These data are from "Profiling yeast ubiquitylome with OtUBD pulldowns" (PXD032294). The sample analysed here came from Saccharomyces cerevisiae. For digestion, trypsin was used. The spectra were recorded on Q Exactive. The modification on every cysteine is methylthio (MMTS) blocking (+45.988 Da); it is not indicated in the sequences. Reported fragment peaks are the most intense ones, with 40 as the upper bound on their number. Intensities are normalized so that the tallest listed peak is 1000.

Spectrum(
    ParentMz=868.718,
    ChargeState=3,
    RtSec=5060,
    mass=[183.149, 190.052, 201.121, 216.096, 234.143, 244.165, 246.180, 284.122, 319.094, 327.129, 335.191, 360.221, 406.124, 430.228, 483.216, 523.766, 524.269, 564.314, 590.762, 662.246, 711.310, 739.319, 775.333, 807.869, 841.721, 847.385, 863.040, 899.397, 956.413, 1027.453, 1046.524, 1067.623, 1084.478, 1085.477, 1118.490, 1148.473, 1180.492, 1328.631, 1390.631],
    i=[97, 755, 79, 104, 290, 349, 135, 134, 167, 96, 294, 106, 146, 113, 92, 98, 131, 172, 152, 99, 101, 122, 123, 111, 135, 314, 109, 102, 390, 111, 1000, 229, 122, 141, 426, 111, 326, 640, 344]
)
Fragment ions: 234.143 is y2 | 335.191 is y3 | 899.397 is y9 | 956.413 is y10 | 1180.492 is y12 | 590.762 is y12^2 | 1390.631 is y14 | 807.869 is y16^2 | 190.052 is b1 | 319.094 is b2 | 406.124 is b3 | 662.246 is b5 | 775.333 is b6 | 847.385 is precursor-64^3 | 863.040 is precursor-17^3 | 216.096 is internal GSA
Candidate sequences:
#1 (ac)-M(ox)ESQQLSQHSPISHGSACASVTSK, confident, 99%
PTMs: acetylation on the N-terminus and oxidation on M1 | Molecular formula: C104H170N32O40S3 | Monoisotopic mass: 2603.1414 Da | Cleavages seen: 12 of 23 | Neutral mass: 2603.132 Da